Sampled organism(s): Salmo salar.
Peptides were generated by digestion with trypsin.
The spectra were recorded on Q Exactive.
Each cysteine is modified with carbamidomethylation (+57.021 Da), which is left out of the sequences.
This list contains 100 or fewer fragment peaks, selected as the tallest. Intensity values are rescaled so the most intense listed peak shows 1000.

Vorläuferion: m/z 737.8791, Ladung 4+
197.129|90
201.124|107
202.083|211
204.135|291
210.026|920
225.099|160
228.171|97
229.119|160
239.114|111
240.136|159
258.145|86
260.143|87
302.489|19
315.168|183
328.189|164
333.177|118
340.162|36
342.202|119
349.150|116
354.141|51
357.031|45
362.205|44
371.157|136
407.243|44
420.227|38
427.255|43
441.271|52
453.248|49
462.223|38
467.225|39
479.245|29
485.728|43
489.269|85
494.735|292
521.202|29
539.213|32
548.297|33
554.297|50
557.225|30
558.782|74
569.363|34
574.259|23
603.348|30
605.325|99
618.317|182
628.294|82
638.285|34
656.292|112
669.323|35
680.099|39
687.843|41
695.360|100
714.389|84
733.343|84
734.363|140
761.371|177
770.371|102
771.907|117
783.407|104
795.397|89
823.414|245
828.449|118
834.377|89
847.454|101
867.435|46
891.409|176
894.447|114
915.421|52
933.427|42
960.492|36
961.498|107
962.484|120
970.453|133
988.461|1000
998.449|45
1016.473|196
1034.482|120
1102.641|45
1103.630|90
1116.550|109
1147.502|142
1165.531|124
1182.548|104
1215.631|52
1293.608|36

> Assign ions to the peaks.
b2-H2O 197.129; int(ID-CO) 201.124; y2 204.135; int(VK) 228.171; int(ID) 229.119; int(TH) 239.114; int(MK) 260.143; y3-H2O 315.168; int(DLV) 328.189; y3 333.177; int(TTH) 340.162; int(IDL) 342.202; int(HTD) 354.141; int(PGTD) 371.157; int(DLVV) 427.255; int(IDLV) 441.271; b4 453.248; b8++ 467.225; y10-H2O++ 485.728; y5 489.269; y10++ 494.735; b5 554.297; int(PGTDEG) 557.225; y11++ 558.782; b10-H2O++ 574.259; y6 618.317; b6 669.323; y14++ 714.389; y7 733.343; b13++ 761.371; b7 770.371; y15++ 771.907; y16++ 828.449; y8 834.377; b15++ 867.435; y9 891.409; b8-H2O 915.421; b8 933.427; y10-H2O 970.453; y10 988.461; b9-H2O 1016.473; b9 1034.482; y11 1116.550; b10-H2O 1147.502; b10 1165.531; y12 1215.631; b11 1293.608

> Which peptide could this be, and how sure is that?
  LTTHTDTYTMKIDLVVKPGTDEGVEGK: confident, 99%

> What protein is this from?
Complement C3 (LOC106595495, A0A1S3QRL5), residues 1551 to 1577; it is shared, with other genes numbering 2.

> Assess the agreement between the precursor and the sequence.
Theoretical m/z 737.8785; mass error +0.8 ppm.